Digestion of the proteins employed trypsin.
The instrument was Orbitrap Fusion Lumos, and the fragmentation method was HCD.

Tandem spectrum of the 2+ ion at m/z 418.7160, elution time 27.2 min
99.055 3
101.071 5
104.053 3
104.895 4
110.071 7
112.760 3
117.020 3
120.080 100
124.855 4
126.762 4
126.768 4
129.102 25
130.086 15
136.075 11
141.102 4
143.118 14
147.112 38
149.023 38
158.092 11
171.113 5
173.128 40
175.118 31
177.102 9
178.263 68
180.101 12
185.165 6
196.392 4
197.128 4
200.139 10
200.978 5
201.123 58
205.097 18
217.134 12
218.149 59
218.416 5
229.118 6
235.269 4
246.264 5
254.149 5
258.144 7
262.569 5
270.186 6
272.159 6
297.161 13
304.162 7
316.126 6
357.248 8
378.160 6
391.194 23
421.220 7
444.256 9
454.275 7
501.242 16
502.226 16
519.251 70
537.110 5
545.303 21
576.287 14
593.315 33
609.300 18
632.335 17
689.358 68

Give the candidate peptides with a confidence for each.
FGIQSER
Probability: 99%

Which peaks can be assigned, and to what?
  101.071 imm(Q)
  120.080 imm(F)
  158.092 y(1)-NH3+
  175.118 y(1)+
  177.102 a(2)+
  205.097 b(2)+
  304.162 y(2)+
  391.194 y(3)+
  501.242 y(4)-H2O+
  502.226 y(4)-NH3+
  519.251 y(4)+
  632.335 y(5)+
  689.358 y(6)+